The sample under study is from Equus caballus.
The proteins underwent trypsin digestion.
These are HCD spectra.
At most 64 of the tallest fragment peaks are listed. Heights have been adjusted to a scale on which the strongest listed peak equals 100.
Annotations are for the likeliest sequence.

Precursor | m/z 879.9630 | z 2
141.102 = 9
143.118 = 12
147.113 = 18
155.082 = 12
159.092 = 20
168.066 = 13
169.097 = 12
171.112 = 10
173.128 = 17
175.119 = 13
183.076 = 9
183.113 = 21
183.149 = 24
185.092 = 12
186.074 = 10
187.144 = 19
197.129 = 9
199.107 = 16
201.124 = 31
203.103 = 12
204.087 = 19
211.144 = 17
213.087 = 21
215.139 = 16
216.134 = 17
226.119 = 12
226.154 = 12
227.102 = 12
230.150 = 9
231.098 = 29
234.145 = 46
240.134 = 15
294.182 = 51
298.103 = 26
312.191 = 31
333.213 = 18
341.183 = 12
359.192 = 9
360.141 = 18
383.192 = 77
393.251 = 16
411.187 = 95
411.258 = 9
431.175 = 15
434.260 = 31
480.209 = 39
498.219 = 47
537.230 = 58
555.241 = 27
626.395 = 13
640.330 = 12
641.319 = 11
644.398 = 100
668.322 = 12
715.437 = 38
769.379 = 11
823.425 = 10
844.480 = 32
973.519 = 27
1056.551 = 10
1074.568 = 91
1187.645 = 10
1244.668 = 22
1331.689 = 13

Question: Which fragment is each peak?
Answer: 147.113: y1, 234.145: y2, 333.213: y3, 434.260: y4, 644.398: y6, 715.437: y7, 844.480: y8, 973.519: y9, 1074.568: y10, 1187.645: y11, 1244.668: y12, 216.134: y2-18, 626.395: y6-18, 1056.551: y10-18, 183.076: b2-17, 298.103: b3-17, 411.187: b4-17, 498.219: b5-17, 555.241: b6-17, 668.322: b7-17, 769.379: b8-17, 141.102: int(AP-28), 143.118: int(GI-28), 169.097: int(AP), 171.112: int(GI), 173.128: int(LS-28), 183.113: int(LS-18), 183.149: int(PL-28), 187.144: int(IT-28), 197.129: int(IT-18), 201.124: int(LS), 203.103: int(TE-28), 211.144: int(PL), 213.087: int(TE-18), 215.139: int(IT), 231.098: int(TE), 294.182: int(PLT-18), 312.191: int(PLT), 359.192: int(SGIT), 360.141: int(TEE), 411.258: int(PLTV), 431.175: int(TEEA)

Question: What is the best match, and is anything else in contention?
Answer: QADLSGITEEAPLTVSK [confident]

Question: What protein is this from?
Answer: Alpha-1-antitrypsin (Spi2-13, B5BV12), residues 342 to 358; number of other genes with the same peptide: 4.

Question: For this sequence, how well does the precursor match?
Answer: Referenced to the computed m/z of 879.9596, the error is +3.8 ppm.

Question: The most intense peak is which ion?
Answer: m/z 644.398 is labelled y6, which refers to the last 6 residues (PLTVSK), charge 1+.

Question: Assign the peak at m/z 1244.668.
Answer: At m/z 1244.668: y12, corresponding to the last 12 residues (GITEEAPLTVSK), charge 1+.